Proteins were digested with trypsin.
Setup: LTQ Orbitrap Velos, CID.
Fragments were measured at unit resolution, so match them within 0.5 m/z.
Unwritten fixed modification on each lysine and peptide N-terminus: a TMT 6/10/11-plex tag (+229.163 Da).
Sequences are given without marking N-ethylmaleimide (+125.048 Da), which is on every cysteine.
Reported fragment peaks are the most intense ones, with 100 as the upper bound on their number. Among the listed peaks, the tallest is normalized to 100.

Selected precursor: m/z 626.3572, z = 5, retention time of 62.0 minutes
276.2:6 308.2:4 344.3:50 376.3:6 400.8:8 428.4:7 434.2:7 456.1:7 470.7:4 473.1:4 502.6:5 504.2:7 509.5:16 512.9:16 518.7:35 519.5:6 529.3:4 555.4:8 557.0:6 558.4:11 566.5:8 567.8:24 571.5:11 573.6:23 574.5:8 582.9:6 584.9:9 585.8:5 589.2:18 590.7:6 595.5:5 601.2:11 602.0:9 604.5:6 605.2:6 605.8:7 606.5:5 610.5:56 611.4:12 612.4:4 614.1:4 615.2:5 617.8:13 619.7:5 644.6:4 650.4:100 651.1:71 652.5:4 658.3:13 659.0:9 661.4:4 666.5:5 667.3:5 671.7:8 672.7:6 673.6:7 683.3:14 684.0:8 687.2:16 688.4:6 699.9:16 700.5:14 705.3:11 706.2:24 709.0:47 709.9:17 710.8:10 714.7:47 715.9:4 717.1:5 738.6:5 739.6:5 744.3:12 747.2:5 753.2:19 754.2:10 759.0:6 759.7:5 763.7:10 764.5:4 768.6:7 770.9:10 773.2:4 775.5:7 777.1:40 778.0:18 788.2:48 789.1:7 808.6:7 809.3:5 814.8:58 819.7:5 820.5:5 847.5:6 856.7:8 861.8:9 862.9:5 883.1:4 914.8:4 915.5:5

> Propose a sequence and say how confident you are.
DRADLPTLGFTHFQPAQLTTVGKR
Posterior probability: 0.99

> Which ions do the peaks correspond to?
650.4,y10 2+
714.7,y11 2+
788.2,y12 2+
814.8,y20 3+
687.2,b4
344.3,b4 2+
584.9,b9 2+
658.3,b10 2+
518.7,b12 3+
567.8,b13 3+
610.5,b14 3+
555.4,b3-NH3
571.5,y13 3+ or y3-H2O
709.0,b11 2+ or b17 3+
777.1,y19 3+ or b12 2+

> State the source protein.
Adenylosuccinate lyase (Adsl, P54822), residues 148 to 171.